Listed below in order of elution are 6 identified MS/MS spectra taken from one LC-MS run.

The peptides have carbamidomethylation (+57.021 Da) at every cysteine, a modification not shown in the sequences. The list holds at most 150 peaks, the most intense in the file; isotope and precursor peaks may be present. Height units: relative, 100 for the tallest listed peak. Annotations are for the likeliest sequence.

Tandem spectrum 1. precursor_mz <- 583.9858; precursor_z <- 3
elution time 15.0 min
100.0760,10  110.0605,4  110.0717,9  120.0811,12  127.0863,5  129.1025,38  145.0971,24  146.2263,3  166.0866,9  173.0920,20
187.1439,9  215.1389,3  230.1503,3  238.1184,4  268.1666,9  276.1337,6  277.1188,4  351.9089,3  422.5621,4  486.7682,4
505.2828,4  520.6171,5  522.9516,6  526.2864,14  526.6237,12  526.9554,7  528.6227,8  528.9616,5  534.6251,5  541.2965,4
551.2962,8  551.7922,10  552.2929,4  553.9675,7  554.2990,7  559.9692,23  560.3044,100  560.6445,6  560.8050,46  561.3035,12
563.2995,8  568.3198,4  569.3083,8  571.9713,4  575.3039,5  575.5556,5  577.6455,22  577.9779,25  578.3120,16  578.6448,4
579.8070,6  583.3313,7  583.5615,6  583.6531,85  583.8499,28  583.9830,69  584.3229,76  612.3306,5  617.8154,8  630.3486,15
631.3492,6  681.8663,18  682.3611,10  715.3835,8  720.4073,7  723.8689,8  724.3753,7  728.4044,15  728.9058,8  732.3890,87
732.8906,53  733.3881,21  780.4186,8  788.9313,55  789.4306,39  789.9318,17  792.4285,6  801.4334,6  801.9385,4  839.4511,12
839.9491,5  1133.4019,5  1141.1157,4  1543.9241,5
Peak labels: 120.0811 Imm-F; 145.0971 a2; 166.0866 y1; 173.0920 b2; 187.1439 internal TI-28; 215.1389 internal TI; 230.1503 internal TK; 268.1666 b3-18; 276.1337 y2-18; 277.1188 y2-17; 526.2864 y13^3; 526.6237 y13^3 M+1; 526.9554 y13^3 M+2; 551.2962 y9-18^2; 551.7922 y9-17^2; 552.2929 y9-17^2 M+1; 559.9692 y14^3; 560.3044 y9^2; 560.8050 y9^2 M+1; 561.3035 y9^2 M+2; 577.6455 p-18^3; 577.9779 p-18^3 M+1; 578.3120 p-18^3 M+2; 578.6448 p-18^3 M+3; 583.6531 p^3; 583.9830 p^3 M+1; 584.3229 p^3 M+2; 612.3306 b6-18; 617.8154 y10^2; 630.3486 b6; 631.3492 b6 M+1; 681.8663 y11^2; 723.8689 y12-17^2; 724.3753 y12-17^2 M+1; 728.4044 b13^2; 728.9058 b13^2 M+1; 732.3890 y12^2; 732.8906 y12^2 M+1; 733.3881 y12^2 M+2; 780.4186 y13-17^2; 788.9313 y13^2; 789.4306 y13^2 M+1; 789.9318 y13^2 M+2; 792.4285 b14^2; 839.4511 y14^2; 839.9491 y14^2 M+1
Peptide: ATITKDQRAREGKQF with an M+1 precursor
How sure: confident
Alternative assignments: none close

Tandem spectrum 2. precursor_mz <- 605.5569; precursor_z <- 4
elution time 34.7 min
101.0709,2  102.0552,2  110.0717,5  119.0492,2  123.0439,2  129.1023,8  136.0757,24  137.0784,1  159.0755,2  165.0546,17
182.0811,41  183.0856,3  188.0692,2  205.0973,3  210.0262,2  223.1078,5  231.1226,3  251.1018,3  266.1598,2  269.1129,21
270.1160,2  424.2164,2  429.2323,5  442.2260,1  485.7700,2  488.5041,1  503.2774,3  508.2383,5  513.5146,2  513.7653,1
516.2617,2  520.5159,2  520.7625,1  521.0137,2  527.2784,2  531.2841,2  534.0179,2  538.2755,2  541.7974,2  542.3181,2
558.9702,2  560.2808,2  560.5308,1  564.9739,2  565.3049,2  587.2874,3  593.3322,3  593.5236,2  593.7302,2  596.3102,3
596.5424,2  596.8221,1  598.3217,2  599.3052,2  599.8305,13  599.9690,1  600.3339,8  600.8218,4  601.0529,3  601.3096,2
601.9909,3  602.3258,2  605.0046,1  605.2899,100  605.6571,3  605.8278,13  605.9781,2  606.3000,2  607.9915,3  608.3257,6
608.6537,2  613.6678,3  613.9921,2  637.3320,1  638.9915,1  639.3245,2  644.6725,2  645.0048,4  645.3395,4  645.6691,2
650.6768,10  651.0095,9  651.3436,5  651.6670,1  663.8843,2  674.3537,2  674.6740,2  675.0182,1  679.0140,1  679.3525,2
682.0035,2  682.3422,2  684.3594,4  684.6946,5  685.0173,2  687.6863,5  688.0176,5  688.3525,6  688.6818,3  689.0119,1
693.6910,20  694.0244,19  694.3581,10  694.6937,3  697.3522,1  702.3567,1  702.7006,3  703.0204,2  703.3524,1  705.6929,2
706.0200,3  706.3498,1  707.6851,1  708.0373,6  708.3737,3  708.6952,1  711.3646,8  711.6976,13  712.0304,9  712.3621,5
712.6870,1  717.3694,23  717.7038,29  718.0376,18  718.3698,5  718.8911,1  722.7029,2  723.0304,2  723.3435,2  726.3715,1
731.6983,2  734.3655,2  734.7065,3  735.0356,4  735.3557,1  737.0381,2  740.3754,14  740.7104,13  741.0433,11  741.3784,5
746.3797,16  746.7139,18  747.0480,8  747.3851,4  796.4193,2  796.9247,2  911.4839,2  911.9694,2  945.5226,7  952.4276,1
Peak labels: 101.0709 Imm-Q; 102.0552 Imm-E; 110.0717 Imm-H; 136.0757 Imm-Y; 137.0784 Imm-Y M+1; 159.0755 internal TG; 182.0811 y1; 183.0856 y1 M+1; 251.1018 y2-18; 269.1129 y2; 270.1160 y2 M+1; 429.2323 b8^2; 485.7700 b9^2; 542.3181 b10^2; 564.9739 b15^3; 565.3049 b15^3 M+1; 599.8305 b11^2; 600.3339 b11^2 M+1; 601.0529 p-17^4; 607.9915 b16^3; 608.3257 b16^3 M+1; 650.6768 b17^3; 651.0095 b17^3 M+1; 651.3436 b17^3 M+2; 663.8843 b12^2; 693.6910 b18^3; 694.0244 b18^3 M+1; 694.3581 b18^3 M+2; 694.6937 b18^3 M+3; 717.3694 b19^3; 717.7038 b19^3 M+1; 718.0376 b19^3 M+2; 718.3698 b19^3 M+3; 746.3797 b20^3; 746.7139 b20^3 M+1; 747.0480 b20^3 M+2; 747.3851 b20^3 M+3; 911.4839 b16^2
Peptide: RTVATGRDIIDKQHTEQEASY with an M+1 precursor
How sure: confident
Alternative assignments: none close

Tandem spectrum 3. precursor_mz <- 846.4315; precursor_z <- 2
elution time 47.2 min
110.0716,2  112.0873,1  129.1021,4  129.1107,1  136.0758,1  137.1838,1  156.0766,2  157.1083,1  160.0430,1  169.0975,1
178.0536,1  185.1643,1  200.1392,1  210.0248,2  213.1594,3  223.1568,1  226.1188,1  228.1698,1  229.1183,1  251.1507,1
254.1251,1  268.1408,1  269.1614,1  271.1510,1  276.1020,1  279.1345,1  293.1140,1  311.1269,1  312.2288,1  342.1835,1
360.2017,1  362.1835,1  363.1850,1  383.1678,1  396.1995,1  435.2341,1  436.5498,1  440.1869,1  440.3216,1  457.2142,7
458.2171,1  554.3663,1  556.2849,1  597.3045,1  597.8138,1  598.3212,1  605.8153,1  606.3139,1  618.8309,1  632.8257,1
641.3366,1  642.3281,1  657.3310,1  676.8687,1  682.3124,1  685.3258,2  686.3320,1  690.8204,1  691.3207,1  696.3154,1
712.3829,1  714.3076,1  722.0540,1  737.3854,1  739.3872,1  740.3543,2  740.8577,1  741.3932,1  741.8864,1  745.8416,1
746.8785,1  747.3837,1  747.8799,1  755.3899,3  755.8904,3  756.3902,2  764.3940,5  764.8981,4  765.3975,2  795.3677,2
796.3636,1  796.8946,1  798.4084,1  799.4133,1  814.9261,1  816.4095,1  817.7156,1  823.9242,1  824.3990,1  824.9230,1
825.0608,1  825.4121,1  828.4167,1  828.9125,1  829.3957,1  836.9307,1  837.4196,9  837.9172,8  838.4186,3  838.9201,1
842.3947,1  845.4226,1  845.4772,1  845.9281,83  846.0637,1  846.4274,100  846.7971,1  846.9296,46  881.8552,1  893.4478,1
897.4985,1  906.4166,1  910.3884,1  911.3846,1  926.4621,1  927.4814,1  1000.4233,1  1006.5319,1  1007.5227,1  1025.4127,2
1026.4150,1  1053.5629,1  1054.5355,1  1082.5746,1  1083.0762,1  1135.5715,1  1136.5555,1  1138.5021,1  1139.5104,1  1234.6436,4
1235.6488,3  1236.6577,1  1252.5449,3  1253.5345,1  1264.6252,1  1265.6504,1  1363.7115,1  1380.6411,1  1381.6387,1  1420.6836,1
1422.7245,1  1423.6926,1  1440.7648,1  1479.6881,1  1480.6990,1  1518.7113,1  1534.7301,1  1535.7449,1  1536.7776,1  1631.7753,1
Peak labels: 112.0873 Imm-R-17; 129.1107 a1; 136.0758 Imm-Y; 229.1183 internal VE; 254.1251 b2-17; 271.1510 b2; 293.1140 y2-18; 311.1269 y2; 342.1835 b3; 440.1869 b4-17; 457.2142 b4; 458.2171 b4 M+1; 556.2849 b5; 597.3045 b10-17^2; 605.8153 b10^2; 606.3139 b10^2 M+1; 632.8257 b11-17^2; 641.3366 b11^2; 657.3310 a6; 685.3258 b6; 686.3320 b6 M+1; 746.8785 b13-17^2; 747.3837 b13-17^2 M+1; 747.8799 b13-17^2 M+2; 755.3899 b13^2; 755.8904 b13^2 M+1; 756.3902 b13^2 M+2; 798.4084 b7; 799.4133 b7 M+1; 836.9307 p-18^2; 837.4196 p-17^2; 837.9172 p-17^2 M+1; 838.4186 p-17^2 M+2; 838.9201 p-17^2 M+3; 845.9281 p^2; 846.4274 p^2 M+1; 846.9296 p^2 M+2; 893.4478 y7; 926.4621 b8; 1006.5319 y8; 1054.5355 b9; 1135.5715 y9; 1234.6436 y10; 1235.6488 y10 M+1; 1236.6577 y10 M+2; 1264.6252 b11-17; 1363.7115 b12-17; 1420.6836 y12; 1534.7301 y13; 1535.7449 y13 M+1
Peptide: RNADVELQQRAVEY with an M+1 precursor
How sure: confident
Alternative assignments: none close

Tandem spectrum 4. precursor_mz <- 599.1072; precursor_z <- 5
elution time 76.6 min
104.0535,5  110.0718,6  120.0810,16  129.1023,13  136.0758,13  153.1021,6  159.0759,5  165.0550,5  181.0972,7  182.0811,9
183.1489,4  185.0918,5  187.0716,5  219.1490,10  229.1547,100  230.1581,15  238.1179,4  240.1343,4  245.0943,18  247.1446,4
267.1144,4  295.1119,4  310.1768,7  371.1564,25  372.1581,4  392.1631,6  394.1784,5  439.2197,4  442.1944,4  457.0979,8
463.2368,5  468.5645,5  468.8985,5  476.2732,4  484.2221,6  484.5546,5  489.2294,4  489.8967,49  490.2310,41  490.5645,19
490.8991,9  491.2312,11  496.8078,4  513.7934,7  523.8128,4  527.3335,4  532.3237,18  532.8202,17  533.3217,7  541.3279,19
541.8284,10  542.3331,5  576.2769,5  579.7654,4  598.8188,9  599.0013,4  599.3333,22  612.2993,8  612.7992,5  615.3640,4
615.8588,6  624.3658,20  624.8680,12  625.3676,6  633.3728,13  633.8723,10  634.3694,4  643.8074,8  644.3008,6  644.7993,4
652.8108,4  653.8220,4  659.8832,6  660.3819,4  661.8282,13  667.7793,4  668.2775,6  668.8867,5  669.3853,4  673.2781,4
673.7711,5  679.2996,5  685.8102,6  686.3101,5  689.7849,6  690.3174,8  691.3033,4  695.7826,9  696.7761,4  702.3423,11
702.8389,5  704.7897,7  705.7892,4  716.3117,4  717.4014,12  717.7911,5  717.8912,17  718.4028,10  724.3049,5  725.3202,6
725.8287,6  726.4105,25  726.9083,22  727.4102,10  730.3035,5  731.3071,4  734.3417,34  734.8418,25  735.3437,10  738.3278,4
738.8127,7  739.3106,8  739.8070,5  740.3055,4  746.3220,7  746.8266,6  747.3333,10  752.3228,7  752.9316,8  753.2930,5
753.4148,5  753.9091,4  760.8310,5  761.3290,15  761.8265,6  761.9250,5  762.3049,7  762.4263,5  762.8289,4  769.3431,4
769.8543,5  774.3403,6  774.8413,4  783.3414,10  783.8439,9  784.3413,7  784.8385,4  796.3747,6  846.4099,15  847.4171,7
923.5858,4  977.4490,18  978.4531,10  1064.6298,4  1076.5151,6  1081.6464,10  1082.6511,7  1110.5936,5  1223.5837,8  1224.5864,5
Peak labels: 104.0535 Imm-M; 110.0718 Imm-H; 120.0810 Imm-F; 136.0758 Imm-Y; 159.0759 internal SA; 182.0811 y1; 185.0918 internal PS; 187.0716 internal AD; 219.1490 internal FV-28; 245.0943 internal PM[Oxidation]; 247.1446 internal FV; 267.1144 internal M[Oxidation]F-28; 295.1119 internal M[Oxidation]F; 310.1768 y2; 371.1564 internal PSAD; 372.1581 internal PSAD M+1; 392.1631 internal PM[Oxidation]F; 394.1784 internal M[Oxidation]FV; 439.2197 y3; 442.1944 internal PSADA; 489.2294 y8^2; 489.8967 y12^3; 490.2310 y12^3 M+1; 490.5645 y12^3 M+2; 490.8991 y12^3 M+3; 491.2312 internal PM[Oxidation]FV; 496.8078 b10-18^2; 532.3237 b11-18^2; 532.8202 b11-18^2 M+1; 533.3217 b11-18^2 M+2; 541.3279 b11^2; 541.8284 b11^2 M+1; 542.3331 b11^2 M+2; 576.2769 y4; 612.2993 y10^2; 612.7992 y10^2 M+1; 624.3658 b13-18^2; 624.8680 b13-18^2 M+1; 625.3676 b13-18^2 M+2; 633.3728 b13^2; 633.8723 b13^2 M+1; 634.3694 b13^2 M+2; 659.8832 b14-18^2; 660.3819 b14-18^2 M+1; 668.8867 b14^2; 669.3853 b14^2 M+1; 685.8102 y11^2; 686.3101 y11^2 M+1; 690.3174 y5; 702.3423 y12-64^2; 702.8389 y12-64^2 M+1; 717.4014 b15-18^2; 717.8912 b15-17^2; 725.8287 y12-17^2; 726.4105 b15^2; 726.9083 b15^2 M+1; 727.4102 b15^2 M+2; 734.3417 y12^2; 734.8418 y12^2 M+1; 735.3437 y12^2 M+2; 753.4148 b16-17^2; 761.9250 b16^2; 762.4263 b16^2 M+1; 769.8543 y13^2; 846.4099 y7; 847.4171 y7 M+1; 923.5858 b9; 977.4490 y8; 978.4531 y8 M+1; 1064.6298 b11-17; 1076.5151 y9; 1081.6464 b11; 1082.6511 b11 M+1; 1223.5837 y10; 1224.5864 y10 M+1
Peptide: QGGAKRVIISAPSADAPM[Oxidation]FVMGVNHEKY with an M+2 precursor
How sure: confident
Alternative assignments: none close

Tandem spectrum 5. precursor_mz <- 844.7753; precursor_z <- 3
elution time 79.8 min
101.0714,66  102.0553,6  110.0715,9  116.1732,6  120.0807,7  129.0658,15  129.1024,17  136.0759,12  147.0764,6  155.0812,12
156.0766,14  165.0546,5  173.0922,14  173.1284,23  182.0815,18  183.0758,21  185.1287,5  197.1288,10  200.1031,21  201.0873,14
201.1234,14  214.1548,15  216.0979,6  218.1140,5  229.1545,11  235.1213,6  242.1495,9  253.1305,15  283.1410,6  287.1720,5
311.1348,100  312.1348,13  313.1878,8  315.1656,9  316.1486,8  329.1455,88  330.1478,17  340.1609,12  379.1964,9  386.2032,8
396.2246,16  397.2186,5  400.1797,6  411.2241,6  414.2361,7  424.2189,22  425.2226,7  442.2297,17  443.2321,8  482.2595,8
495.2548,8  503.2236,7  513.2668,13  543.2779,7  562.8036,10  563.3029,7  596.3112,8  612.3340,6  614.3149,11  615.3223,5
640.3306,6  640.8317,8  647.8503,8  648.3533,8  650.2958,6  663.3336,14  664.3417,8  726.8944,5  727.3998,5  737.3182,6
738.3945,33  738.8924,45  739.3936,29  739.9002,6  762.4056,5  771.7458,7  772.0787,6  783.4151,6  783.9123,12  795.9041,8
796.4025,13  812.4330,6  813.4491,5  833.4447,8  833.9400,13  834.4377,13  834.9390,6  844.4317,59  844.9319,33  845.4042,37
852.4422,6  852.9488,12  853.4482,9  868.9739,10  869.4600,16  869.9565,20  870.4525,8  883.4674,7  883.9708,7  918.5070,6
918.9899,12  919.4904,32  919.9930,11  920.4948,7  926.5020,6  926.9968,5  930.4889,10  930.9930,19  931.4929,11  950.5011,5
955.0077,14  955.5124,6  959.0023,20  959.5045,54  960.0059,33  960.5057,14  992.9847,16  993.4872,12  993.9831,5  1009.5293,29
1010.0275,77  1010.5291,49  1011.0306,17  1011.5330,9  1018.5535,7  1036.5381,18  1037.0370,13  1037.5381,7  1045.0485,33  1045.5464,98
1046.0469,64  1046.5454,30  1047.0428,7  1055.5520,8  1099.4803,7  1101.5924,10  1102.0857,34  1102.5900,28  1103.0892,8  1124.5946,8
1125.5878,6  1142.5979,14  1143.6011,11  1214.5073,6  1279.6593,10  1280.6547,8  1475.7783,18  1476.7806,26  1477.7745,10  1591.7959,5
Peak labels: 101.0714 Imm-Q; 102.0553 a1; 110.0715 Imm-H; 136.0759 Imm-Y; 173.0922 a2; 182.0815 y1; 183.0758 b2-18; 201.0873 b2; 216.0979 internal TGG; 311.1348 b3-18; 312.1348 b3-18 M+1; 313.1878 internal AQI; 315.1656 internal TGGV; 329.1455 b3; 330.1478 b3 M+1; 411.2241 internal VPVD; 414.2361 a4; 424.2189 b4-18; 425.2226 b4-18 M+1; 442.2297 b4; 443.2321 b4 M+1; 482.2595 internal PVDVA; 495.2548 b5-18; 513.2668 b5; 562.8036 y10-18^2; 563.3029 y10-18^2 M+1; 596.3112 b6-18; 614.3149 b6; 615.3223 b6 M+1; 640.3306 y11^2; 640.8317 y11^2 M+1; 663.3336 y6; 664.3417 y6 M+1; 738.3945 y13^2; 738.8924 y13^2 M+1; 739.3936 y13^2 M+2; 739.9002 y13^2 M+3; 762.4056 y7; 795.9041 y14^2; 796.4025 y14^2 M+1; 852.4422 y15^2; 852.9488 y15^2 M+1; 853.4482 y15^2 M+2; 918.5070 y8; 930.4889 y17^2; 930.9930 y17^2 M+1; 931.4929 y17^2 M+2; 950.5011 y18-17^2; 959.0023 y18^2; 959.5045 y18^2 M+1; 960.0059 y18^2 M+2; 960.5057 y18^2 M+3; 1009.5293 y19^2; 1010.0275 y19^2 M+1; 1010.5291 y19^2 M+2; 1011.0306 y19^2 M+3; 1036.5381 y20-17^2; 1037.0370 y20-17^2 M+1; 1037.5381 y20-17^2 M+2; 1045.0485 y20^2; 1045.5464 y20^2 M+1; 1046.0469 y20^2 M+2; 1046.5454 y20^2 M+3; 1055.5520 b11; 1101.5924 y21^2; 1102.0857 y21^2 M+1; 1102.5900 y21^2 M+2; 1103.0892 y21^2 M+3; 1124.5946 y10-18; 1142.5979 y10; 1143.6011 y10 M+1; 1279.6593 y11; 1280.6547 y11 M+1
Peptide: EAQIATGGVIDPVHSHRVPVDVAY with an M+2 precursor
How sure: confident
Alternative assignments: none close

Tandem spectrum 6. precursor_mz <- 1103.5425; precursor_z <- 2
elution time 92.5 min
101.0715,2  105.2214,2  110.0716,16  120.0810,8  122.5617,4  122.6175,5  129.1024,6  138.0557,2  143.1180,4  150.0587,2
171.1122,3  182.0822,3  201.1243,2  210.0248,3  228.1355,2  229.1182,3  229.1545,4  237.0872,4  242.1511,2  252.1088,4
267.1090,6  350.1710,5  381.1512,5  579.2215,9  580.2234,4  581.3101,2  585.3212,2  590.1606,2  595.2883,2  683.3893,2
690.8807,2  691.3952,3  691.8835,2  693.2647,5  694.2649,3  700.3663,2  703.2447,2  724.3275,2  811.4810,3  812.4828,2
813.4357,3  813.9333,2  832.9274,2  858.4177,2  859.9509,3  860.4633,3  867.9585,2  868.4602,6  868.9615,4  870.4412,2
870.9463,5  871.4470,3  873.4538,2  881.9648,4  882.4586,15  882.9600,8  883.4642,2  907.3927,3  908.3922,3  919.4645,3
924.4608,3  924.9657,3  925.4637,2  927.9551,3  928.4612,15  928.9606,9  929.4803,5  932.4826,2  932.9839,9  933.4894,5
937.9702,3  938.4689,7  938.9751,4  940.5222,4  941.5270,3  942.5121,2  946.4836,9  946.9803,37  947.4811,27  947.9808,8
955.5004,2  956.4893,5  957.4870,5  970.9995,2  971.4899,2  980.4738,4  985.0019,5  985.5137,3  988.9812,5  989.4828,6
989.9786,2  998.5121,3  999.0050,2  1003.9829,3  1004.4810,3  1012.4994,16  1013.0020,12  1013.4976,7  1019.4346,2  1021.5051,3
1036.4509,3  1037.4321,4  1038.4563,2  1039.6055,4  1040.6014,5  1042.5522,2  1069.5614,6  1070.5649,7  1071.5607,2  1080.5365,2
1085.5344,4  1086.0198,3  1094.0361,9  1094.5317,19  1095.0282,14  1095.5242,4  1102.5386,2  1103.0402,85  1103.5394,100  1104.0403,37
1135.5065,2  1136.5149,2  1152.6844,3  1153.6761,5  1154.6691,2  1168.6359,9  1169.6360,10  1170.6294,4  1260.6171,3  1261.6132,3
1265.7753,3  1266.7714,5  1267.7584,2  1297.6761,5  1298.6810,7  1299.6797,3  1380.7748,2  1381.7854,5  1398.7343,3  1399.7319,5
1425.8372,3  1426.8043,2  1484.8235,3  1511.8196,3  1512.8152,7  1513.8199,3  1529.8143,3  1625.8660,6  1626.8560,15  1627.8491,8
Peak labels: 101.0715 Imm-Q; 110.0716 Imm-H; 182.0822 y1; 201.1243 a2; 229.1182 b2; 381.1512 internal NHE; 579.2215 y4; 580.2234 y4 M+1; 693.2647 y5; 694.2649 y5 M+1; 813.4357 b14^2; 813.9333 b14^2 M+1; 873.4538 b15-17^2; 881.9648 b15^2; 882.4586 b15^2 M+1; 882.9600 b15^2 M+2; 883.4642 b15^2 M+3; 907.3927 y7; 908.3922 y7 M+1; 924.4608 y15^2; 924.9657 y15^2 M+1; 925.4637 y15^2 M+2; 937.9702 b16-17^2; 938.4689 b8-18; 946.4836 b16^2; 946.9803 b16^2 M+1; 947.4811 b16^2 M+2; 947.9808 b16^2 M+3; 956.4893 b8; 957.4870 b8 M+1; 1019.4346 y8-17; 1036.4509 y8; 1069.5614 b9; 1070.5649 b9 M+1; 1071.5607 b9 M+2; 1094.0361 p-17^2; 1094.5317 p-17^2 M+1; 1095.0282 p-17^2 M+2; 1095.5242 p-17^2 M+3; 1102.5386 p^2; 1103.0402 p^2 M+1; 1103.5394 p^2 M+2; 1104.0403 p^2 M+3; 1135.5065 y9; 1136.5149 y9 M+1; 1168.6359 b10; 1169.6360 b10 M+1; 1170.6294 b10 M+2; 1297.6761 b11; 1298.6810 b11 M+1; 1299.6797 b11 M+2; 1398.7343 b12; 1399.7319 b12 M+1; 1511.8196 b13; 1512.8152 b13 M+1; 1513.8199 b13 M+2; 1625.8660 b14; 1626.8560 b14 M+1; 1627.8491 b14 M+2
Peptide: IDQTRENVLVETLNHEMY with an M+2 precursor
How sure: probable
Alternative assignments: none close

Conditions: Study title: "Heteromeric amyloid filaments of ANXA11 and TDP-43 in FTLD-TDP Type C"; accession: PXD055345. Sample: Homo sapiens. Experimental condition: material: prefrontal cortex, sarkosyl-insoluble filament extract; clinical group: FTLD-TDP type C; extract: sarkosyl-insoluble, chymotrypsin digest; fraction: 3. Peptides were produced with chymotrypsin as the protease. The spectra come from Q Exactive Plus, and fragmentation was by HCD.